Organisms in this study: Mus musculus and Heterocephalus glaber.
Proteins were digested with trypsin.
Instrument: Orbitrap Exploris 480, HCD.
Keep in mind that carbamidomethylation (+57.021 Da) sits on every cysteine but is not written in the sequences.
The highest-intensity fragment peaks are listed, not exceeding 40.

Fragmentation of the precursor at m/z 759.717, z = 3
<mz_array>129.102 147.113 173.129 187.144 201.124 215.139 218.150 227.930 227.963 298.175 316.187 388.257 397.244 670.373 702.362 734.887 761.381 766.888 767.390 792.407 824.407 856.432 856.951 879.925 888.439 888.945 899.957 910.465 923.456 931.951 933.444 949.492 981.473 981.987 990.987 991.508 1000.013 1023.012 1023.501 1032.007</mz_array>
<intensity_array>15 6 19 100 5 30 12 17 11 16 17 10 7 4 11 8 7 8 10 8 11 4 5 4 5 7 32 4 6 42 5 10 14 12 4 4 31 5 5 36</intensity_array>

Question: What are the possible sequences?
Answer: TITVSQDEGIRPNTTM[Oxidation]EGLAK - confident

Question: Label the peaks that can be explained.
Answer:
147.113: y1
218.150: y2
388.257: y4
702.362: y13^2
766.888: y14^2
824.407: y15^2
888.439: y16^2
931.951: y17^2
981.473: y18^2
1032.007: y19^2
215.139: b2
316.187: b3
129.102: y1-H2O
201.124: y2-NH3
670.373: y13-CH4SO^2
734.887: y14-CH4SO^2
792.407: y15-CH4SO^2
856.432: y16-CH4SO^2
879.925: y16-NH3^2
899.957: y17-CH4SO^2
1000.013: y19-CH4SO^2
1023.012: y19-H2O^2
1023.501: y19-NH3^2
298.175: b3-H2O
397.244: b4-H2O
187.144: a2
767.390: y14^2 iso1
888.945: y16^2 iso1

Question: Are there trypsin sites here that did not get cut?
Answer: Missed sites: 0.

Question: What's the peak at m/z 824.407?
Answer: m/z: 824.407 | Ion: y15^2 | Description: the last 15 residues (DEGIRPNTTMEGLAK), charge 2+